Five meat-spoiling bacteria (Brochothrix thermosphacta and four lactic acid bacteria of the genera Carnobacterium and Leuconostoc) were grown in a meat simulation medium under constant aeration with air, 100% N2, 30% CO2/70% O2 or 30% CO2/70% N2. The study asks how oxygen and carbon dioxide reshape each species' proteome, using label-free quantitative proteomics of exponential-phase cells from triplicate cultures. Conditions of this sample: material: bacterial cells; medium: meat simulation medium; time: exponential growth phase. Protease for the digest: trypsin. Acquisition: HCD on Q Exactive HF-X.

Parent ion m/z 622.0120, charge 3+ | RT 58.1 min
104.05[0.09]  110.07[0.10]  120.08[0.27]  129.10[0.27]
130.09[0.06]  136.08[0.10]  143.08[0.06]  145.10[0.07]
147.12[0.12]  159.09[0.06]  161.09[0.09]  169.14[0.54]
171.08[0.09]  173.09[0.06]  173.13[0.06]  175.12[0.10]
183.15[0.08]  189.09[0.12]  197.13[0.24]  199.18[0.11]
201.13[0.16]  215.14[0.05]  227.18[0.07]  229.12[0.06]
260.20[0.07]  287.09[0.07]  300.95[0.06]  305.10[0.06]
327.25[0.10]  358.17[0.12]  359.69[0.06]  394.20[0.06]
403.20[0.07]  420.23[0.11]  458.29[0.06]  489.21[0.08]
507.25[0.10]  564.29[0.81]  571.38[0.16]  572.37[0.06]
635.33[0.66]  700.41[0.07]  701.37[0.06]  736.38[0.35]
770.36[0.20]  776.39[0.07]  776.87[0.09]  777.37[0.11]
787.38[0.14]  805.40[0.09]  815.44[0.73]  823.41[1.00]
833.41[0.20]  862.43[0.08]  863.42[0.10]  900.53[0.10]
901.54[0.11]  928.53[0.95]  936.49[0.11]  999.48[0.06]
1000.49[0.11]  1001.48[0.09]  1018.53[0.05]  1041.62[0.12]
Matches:
1. KVVMIEDLISTAGSC[Carbamidomethyl]LK (0.99)
PTMs: carbamidomethylation on C15; Elemental formula: C80H142N20O26S2; Monoisotopic mass: 1862.9846 Da; Precursor error: +15.9 ppm; Matched intensity: 69%; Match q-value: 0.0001; Source protein: Orotate phosphoribosyltransferase (pyrE, A0A1D2LXV8); Observed mass: 1863.014 Da
Peak assignments: imm. M = 104.05, y1-H2O = 129.10, y1-NH3 = 130.09, internal TA-CO = 145.10, y1 = 147.12, internal ST-CO = 161.09, internal ST-H2O = 171.08, internal TA = 173.09, internal IS-CO = 173.13, internal ST = 189.09, internal LI-CO = 199.18, internal IS = 201.13, internal LI = 227.18, internal DL = 229.12, y2 = 260.20, internal GSC[Carbamidomethyl]-H2O = 287.09, internal GSC[Carbamidomethyl] = 305.10, b3 = 327.25, internal IED = 358.17, y7-H2O++ = 359.69, y3 = 420.23, b4 = 458.29, internal MIED = 489.21, y5 = 564.29, b5 = 571.38, y6 = 635.33, b6 = 700.41, y7 = 736.38, y8-H2O = 805.40, b7 = 815.44, y8 = 823.41, a8 = 900.53, a8 M+1 = 901.54, b8 = 928.53, y9 = 936.49, b9 = 1041.62